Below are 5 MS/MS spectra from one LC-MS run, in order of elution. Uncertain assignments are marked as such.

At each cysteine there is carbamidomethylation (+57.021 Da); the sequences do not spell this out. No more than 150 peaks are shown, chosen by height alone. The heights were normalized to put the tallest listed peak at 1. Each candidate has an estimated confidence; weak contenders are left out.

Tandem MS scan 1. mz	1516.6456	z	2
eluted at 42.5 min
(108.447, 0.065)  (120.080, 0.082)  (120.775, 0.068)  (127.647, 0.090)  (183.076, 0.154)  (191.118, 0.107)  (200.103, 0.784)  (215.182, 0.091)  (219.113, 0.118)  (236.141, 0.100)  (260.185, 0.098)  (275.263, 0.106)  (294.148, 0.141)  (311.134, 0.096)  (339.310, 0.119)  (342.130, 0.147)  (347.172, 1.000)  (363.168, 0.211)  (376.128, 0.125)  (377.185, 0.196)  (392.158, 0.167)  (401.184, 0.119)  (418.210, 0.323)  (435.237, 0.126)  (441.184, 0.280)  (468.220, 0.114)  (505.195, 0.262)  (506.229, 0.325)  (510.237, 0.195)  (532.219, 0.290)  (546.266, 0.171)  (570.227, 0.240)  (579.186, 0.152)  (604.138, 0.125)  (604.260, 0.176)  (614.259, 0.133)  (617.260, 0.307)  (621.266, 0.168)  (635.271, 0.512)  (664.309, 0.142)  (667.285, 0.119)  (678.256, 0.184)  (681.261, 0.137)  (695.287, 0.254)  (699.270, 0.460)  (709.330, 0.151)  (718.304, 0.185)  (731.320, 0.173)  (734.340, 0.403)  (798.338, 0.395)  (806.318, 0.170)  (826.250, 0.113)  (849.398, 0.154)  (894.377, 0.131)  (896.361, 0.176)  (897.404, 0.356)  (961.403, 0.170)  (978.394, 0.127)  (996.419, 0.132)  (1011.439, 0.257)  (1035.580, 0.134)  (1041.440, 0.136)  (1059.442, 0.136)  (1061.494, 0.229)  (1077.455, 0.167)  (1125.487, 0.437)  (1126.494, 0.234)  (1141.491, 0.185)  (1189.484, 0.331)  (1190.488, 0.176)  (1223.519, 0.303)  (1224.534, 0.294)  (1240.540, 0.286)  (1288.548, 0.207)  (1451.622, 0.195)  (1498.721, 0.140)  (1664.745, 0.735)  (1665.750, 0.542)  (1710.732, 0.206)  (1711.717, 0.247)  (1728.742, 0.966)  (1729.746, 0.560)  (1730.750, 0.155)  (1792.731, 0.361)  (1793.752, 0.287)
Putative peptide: AQFAQYGM[Oxidation]NNVPDEYVNNYVEEMM[Dioxidation]K
Estimated confidence: about even
Other candidates: AQFAQYGM[Oxidation]NNVPDEYVNNYVEEM[Dioxidation]MK (about even)
Measured neutral mass: 3031.277 Da
Marked peaks, taking the likeliest candidate:
- immonium F, 120.08
- b2-17, 183.08
- b2, 200.10
- internal-PDE, 342.13
- b3, 347.17
- internal-AQY, 363.17
- internal-M[Oxidation]NN, 376.13
- internal-YVN, 377.19
- internal-NNY, 392.16
- b4-17, 401.18
- b4, 418.21
- y3, 441.18
- internal-PDEY, 505.20
- internal-EYVN, 506.23
- internal-FAQY, 510.24
- b5, 546.27
- y4, 570.23
- internal-PDEYV, 604.26
- y5-18, 681.26
- y5, 699.27
- b6, 709.33
- internal-PDEYVN, 718.30
- y6, 798.34
- b8-17, 896.36
- y7, 961.40
- y9, 1189.48
- y9+i, 1190.49
- b11-17, 1223.52
- b11, 1240.54
- y10, 1288.55
- y11, 1451.62
- y14, 1792.73

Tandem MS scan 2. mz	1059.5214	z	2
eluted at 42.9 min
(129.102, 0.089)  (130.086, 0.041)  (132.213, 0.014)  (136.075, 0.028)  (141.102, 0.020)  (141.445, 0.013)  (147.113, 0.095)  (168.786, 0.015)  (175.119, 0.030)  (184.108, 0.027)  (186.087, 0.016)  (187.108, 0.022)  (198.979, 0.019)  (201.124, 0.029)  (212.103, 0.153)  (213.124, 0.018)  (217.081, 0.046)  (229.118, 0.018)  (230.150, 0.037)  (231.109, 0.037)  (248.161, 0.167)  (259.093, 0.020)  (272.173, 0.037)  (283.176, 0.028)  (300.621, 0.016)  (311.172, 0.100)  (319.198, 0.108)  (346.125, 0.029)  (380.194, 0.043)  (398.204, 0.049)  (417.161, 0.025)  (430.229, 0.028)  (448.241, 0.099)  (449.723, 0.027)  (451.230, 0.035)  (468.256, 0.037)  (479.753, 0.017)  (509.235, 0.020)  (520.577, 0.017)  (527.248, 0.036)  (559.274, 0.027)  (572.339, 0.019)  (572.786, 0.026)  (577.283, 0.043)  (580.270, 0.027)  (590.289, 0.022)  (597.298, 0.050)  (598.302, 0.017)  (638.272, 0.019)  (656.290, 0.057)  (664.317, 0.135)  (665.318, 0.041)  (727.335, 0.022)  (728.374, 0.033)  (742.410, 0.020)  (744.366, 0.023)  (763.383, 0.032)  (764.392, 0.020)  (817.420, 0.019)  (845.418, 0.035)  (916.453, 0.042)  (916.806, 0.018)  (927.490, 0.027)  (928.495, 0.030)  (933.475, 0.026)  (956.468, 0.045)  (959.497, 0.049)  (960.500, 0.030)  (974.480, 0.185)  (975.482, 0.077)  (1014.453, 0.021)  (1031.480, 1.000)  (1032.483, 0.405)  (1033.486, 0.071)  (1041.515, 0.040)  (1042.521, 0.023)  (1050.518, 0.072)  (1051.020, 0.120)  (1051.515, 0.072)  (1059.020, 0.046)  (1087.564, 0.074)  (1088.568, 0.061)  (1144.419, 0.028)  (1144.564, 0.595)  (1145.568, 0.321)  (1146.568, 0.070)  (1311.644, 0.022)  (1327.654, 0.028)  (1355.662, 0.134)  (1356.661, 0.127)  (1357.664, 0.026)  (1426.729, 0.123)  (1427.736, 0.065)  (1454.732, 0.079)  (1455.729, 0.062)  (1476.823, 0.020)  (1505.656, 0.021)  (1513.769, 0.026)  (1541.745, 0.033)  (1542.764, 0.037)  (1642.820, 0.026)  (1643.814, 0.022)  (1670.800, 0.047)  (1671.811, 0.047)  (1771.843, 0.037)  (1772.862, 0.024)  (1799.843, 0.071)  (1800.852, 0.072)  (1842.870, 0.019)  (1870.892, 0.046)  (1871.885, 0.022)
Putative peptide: [Delta:H(2)C(2)]-RGVEEFTADIPNVSEEATK
Estimated confidence: more likely than not
Measured neutral mass: 2117.028 Da
Marked peaks:
- y1-18, 129.10
- y1-17, 130.09
- y1, 147.11
- internal-PN-28, 184.11
- internal-VS, 187.11
- internal-VE-28, 201.12
- internal-PN, 212.10
- internal-SE, 217.08
- internal-VE, 229.12
- y2-18, 230.15
- y2, 248.16
- internal-EE, 259.09
- internal-PNV, 311.17
- y3, 319.20
- internal-SEE, 346.13
- internal-PNVS, 398.20
- internal-SEEA, 417.16
- y4-18, 430.23
- y4, 448.24
- b4-17, 451.23
- b4, 468.26
- internal-PNVSE, 527.25
- y5-18, 559.27
- b10(2+), 572.79
- y5, 577.28
- b5-17, 580.27
- b5, 597.30
- b5+i, 598.30
- internal-PNVSEE, 656.29
- y6, 664.32
- y6+i, 665.32
- b6-17, 727.34
- b6, 744.37
- y7, 763.38
- y7+i, 764.39
- a7, 817.42
- b7, 845.42
- b8, 916.45
- y9-18, 956.47
- y9, 974.48
- y9+i, 975.48
- b9-17, 1014.45
- b9, 1031.48
- b9+i, 1032.48
- b9+2i, 1033.49
- precursor-18(2+), 1050.52
- precursor-18(2+)+i, 1051.02
- precursor-18(2+)+2i, 1051.52
- y10, 1087.56
- y10+i, 1088.57
- b10, 1144.56
- b10+i, 1145.57
- b10+2i, 1146.57
- b12, 1355.66
- b12+i, 1356.66
- b12+2i, 1357.66
- a13, 1426.73
- a13+i, 1427.74
- b13, 1454.73
- b13+i, 1455.73
- b15, 1670.80
- b15+i, 1671.81
- a16, 1771.84
- b16, 1799.84
- b16+i, 1800.85
- b17, 1870.89
- b17+i, 1871.89

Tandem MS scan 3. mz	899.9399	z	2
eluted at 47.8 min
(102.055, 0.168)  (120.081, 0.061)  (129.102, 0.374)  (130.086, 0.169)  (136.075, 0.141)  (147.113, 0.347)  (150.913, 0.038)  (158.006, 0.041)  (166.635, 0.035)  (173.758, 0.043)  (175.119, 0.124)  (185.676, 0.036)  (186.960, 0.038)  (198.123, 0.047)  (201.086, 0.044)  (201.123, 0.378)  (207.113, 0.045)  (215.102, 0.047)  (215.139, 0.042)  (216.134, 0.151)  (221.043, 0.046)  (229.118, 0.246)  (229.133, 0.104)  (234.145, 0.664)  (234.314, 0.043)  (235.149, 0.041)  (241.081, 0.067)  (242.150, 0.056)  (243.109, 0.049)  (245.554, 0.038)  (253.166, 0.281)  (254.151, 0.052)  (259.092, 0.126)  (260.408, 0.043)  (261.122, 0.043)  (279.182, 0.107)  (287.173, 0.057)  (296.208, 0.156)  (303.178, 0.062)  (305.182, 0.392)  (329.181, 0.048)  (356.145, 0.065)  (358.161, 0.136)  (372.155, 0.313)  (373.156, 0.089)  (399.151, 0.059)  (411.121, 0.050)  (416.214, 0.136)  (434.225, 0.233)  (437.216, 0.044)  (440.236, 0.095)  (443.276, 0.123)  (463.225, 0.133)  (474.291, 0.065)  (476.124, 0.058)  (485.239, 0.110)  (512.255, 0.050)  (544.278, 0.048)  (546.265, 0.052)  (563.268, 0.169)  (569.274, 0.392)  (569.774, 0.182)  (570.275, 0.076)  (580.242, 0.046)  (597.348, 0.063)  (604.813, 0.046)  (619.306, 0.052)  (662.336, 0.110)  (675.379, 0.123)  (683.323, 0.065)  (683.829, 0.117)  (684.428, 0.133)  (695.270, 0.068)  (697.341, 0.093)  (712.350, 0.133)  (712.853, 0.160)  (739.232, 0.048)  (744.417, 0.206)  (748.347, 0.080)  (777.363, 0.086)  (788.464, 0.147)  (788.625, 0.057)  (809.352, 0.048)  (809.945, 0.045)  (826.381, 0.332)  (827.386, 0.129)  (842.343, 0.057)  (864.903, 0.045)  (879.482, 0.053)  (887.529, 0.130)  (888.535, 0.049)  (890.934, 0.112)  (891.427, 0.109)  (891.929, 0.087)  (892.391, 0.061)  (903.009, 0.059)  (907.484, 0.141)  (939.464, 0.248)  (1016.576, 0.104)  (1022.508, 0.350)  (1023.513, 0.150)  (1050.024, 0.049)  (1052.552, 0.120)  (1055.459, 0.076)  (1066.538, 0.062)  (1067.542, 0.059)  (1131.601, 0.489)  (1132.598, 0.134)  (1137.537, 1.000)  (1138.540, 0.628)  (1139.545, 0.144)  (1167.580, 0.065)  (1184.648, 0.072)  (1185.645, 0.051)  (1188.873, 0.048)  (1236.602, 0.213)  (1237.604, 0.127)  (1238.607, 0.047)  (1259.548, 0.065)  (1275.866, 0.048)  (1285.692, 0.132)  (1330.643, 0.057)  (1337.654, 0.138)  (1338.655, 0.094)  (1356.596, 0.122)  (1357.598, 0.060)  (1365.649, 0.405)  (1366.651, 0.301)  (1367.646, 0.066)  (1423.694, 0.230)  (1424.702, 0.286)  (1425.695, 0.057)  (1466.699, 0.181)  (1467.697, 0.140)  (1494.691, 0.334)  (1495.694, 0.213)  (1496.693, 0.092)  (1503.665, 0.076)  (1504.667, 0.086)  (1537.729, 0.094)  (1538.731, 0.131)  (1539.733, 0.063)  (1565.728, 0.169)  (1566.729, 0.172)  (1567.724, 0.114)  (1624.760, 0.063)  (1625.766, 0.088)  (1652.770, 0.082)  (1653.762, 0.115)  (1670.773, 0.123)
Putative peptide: [Delta:H(2)C(2)]-IRFPGFYDDVEEASK
Estimated confidence: more likely than not
Measured neutral mass: 1797.865 Da
Marked peaks:
- immonium E, 102.06
- immonium F, 120.08
- y1-18, 129.10
- y1-17, 130.09
- immonium Y, 136.08
- y1, 147.11
- internal-EA, 201.09
- internal-VE-28, 201.12
- internal-DV, 215.10
- y2-18, 216.13
- internal-VE, 229.12
- y2, 234.15
- y2+i, 235.15
- internal-EE-18, 241.08
- internal-EE, 259.09
- b2-17, 279.18
- y3-18, 287.17
- b2, 296.21
- y3, 305.18
- internal-VEE, 358.16
- y4-18, 416.21
- y4, 434.23
- b3, 443.28
- y5, 563.27
- b9(2+), 569.27
- b9(2+)+i, 569.77
- b9(2+)+2i, 570.28
- internal-PGFYD, 580.24
- b5, 597.35
- y6, 662.34
- b11(2+), 683.32
- internal-PGFYDD, 695.27
- b6, 744.42
- y7, 777.36
- a7, 879.48
- precursor-18(2+), 890.93
- y8, 892.39
- b7, 907.48
- b8, 1022.51
- b8+i, 1023.51
- y9, 1055.46
- b9, 1137.54
- b9+i, 1138.54
- b9+2i, 1139.55
- b10, 1236.60
- b10+i, 1237.60
- b10+2i, 1238.61
- y11, 1259.55
- a11, 1337.65
- a11+i, 1338.66
- y12, 1356.60
- y12+i, 1357.60
- b11, 1365.65
- b11+i, 1366.65
- b11+2i, 1367.65
- a12, 1466.70
- a12+i, 1467.70
- b12, 1494.69
- b12+i, 1495.69
- b12+2i, 1496.69
- y13, 1503.67
- y13+i, 1504.67
- a13, 1537.73
- a13+i, 1538.73
- a13+2i, 1539.73
- b13, 1565.73
- b13+i, 1566.73
- b13+2i, 1567.72
- a14, 1624.76
- a14+i, 1625.77
- b14, 1652.77
- b14+i, 1653.76

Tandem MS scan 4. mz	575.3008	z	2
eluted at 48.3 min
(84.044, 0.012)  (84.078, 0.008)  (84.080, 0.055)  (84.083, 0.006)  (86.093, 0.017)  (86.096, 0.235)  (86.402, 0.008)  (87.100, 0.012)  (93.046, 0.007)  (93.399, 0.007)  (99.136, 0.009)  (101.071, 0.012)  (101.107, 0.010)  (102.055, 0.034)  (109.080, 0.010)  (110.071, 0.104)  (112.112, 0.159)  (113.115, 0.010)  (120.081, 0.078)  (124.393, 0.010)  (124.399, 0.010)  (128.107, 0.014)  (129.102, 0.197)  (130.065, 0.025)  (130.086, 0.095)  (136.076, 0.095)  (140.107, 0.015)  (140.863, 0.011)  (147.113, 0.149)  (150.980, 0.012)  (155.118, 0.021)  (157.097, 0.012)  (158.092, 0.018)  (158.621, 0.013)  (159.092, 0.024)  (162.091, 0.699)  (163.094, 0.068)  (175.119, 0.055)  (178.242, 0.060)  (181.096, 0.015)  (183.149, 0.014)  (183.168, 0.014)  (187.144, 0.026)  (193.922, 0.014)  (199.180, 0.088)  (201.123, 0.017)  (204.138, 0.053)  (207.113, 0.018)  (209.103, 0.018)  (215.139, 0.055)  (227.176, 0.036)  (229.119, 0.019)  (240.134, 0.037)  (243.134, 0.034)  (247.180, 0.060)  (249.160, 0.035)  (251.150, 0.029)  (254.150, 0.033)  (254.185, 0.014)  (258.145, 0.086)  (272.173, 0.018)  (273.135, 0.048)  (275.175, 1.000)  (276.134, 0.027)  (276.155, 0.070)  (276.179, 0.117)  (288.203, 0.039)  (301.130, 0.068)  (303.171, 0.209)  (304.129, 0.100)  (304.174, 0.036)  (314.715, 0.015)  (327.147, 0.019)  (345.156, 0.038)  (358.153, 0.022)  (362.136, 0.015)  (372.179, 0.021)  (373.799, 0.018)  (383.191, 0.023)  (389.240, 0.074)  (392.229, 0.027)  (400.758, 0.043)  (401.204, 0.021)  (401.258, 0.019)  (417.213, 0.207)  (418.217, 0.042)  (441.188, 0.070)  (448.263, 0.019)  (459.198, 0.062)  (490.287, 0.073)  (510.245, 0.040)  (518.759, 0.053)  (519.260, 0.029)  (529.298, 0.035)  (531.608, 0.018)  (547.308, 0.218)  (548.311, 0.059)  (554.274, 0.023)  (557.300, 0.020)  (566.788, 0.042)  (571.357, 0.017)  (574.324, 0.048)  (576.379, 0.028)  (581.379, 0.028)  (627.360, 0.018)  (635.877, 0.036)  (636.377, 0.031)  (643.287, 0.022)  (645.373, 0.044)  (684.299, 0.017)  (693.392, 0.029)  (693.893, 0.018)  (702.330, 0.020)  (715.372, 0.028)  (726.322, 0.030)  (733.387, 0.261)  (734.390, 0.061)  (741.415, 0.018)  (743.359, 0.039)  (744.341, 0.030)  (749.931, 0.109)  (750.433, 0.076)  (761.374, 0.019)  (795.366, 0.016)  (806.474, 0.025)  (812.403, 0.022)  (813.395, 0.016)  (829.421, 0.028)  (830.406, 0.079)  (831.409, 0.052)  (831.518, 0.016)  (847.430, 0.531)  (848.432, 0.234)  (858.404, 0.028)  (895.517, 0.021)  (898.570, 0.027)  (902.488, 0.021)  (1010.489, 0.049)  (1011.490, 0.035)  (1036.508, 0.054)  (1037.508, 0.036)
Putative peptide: [Delta:H(2)C(2)]-IYNWGTLEK
Estimated confidence: about even
Measured neutral mass: 1148.587 Da
Marked peaks:
- immonium E-18, 84.04
- immonium K-17, 84.08
- immonium L/I, 86.10
- immonium L/I+i, 87.10
- immonium K, 101.11
- immonium E, 102.06
- a1, 112.11
- a1+i, 113.12
- y1-18, 129.10
- y1-17, 130.09
- immonium Y, 136.08
- b1, 140.11
- y1, 147.11
- immonium W, 159.09
- internal-TL-28, 187.14
- internal-TL, 215.14
- internal-LE, 243.13
- y2-18, 258.15
- internal-NW-28, 273.14
- a2, 275.18
- y2, 276.16
- a2+i, 276.18
- internal-NW, 301.13
- b2, 303.17
- b2+i, 304.17
- internal-WGT-18, 327.15
- internal-WGT, 345.16
- internal-NWG, 358.15
- y3, 389.24
- internal-GTLE, 401.20
- b3, 417.21
- b3+i, 418.22
- internal-NWGT, 459.20
- y4, 490.29
- y5-18, 529.30
- y5, 547.31
- y5+i, 548.31
- precursor-17(2+), 566.79
- b5-17, 643.29
- y6-18, 715.37
- y6, 733.39
- y6+i, 734.39
- b6-17, 744.34
- y7-18, 829.42
- y7-17, 830.41
- y7-17+i, 831.41
- y7, 847.43
- y7+i, 848.43
- y8, 1010.49
- y8+i, 1011.49

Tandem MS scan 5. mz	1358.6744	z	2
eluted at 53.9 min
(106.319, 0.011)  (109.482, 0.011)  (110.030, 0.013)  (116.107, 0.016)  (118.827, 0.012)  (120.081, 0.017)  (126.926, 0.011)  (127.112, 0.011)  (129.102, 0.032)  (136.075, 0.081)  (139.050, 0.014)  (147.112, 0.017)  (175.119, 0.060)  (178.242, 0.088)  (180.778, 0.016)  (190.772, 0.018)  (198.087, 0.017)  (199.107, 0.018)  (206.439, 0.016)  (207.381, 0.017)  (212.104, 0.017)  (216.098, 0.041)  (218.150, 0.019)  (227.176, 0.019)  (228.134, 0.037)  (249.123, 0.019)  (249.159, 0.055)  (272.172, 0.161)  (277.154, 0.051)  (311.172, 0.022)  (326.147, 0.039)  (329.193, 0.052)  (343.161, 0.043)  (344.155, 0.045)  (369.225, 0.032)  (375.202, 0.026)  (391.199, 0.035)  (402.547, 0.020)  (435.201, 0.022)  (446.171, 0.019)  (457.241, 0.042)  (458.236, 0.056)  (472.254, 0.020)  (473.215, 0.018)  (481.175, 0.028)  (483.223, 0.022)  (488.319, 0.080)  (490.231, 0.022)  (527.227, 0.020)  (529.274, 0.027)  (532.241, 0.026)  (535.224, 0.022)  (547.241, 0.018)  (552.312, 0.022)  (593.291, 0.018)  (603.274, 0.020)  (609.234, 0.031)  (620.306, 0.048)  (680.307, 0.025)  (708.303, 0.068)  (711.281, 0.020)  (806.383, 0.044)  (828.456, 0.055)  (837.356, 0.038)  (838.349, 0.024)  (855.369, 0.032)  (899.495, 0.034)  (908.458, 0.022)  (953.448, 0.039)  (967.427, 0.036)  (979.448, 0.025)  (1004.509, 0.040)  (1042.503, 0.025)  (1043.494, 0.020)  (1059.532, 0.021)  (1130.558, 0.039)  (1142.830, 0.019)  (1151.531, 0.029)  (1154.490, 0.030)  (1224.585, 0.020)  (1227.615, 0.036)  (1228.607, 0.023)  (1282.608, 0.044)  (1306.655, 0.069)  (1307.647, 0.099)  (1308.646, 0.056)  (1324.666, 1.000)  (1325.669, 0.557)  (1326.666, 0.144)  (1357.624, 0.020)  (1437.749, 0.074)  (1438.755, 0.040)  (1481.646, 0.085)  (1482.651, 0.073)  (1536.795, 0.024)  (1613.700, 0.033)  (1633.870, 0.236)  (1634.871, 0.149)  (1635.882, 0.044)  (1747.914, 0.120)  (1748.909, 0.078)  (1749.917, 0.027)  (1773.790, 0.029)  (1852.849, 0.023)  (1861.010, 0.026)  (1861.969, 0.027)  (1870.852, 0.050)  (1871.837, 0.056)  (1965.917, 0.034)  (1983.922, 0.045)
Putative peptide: MAYDAGVFINPVIPPACAPQDTLVR with an M+1 precursor
Estimated confidence: more likely than not
Other candidates: MAYDAGVFIN[Deamidated]PVIPPACAPQDTLVR (less likely)
Measured neutral mass: 2715.334 Da (M+1 peak)
Marked peaks, taking the likeliest candidate:
- immonium F, 120.08
- immonium Y, 136.08
- y1, 175.12
- internal-NP, 212.10
- internal-IN, 228.13
- internal-NPV, 311.17
- internal-DAGV, 343.16
- internal-FIN, 375.20
- internal-FINP, 472.25
- b4, 481.18
- y4, 488.32
- b6, 609.23
- a7, 680.31
- b7, 708.30
- y7, 828.46
- b8-18, 837.36
- b8, 855.37
- y8, 899.50
- y9-17, 1042.50
- y9, 1059.53
- y10, 1130.56
- y11, 1227.62
- y12-18, 1306.66
- y12-17, 1307.65
- y12-17+i, 1308.65
- y12, 1324.67
- y12+i, 1325.67
- y12+2i, 1326.67
- y13, 1437.75
- y13+i, 1438.76
- y15, 1633.87
- y15+i, 1634.87
- y15+2i, 1635.88
- y16, 1747.91
- y16+i, 1748.91
- y16+2i, 1749.92
- y17, 1861.01

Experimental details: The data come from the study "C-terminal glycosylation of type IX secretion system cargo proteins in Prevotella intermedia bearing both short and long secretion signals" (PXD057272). Source organism: Prevotella intermedia ATCC 25611 = DSM 20706. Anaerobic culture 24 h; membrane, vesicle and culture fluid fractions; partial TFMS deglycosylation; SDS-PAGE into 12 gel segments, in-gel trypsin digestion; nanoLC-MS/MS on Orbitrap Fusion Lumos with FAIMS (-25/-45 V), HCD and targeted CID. The digestion used trypsin. Measured on Orbitrap Fusion Lumos.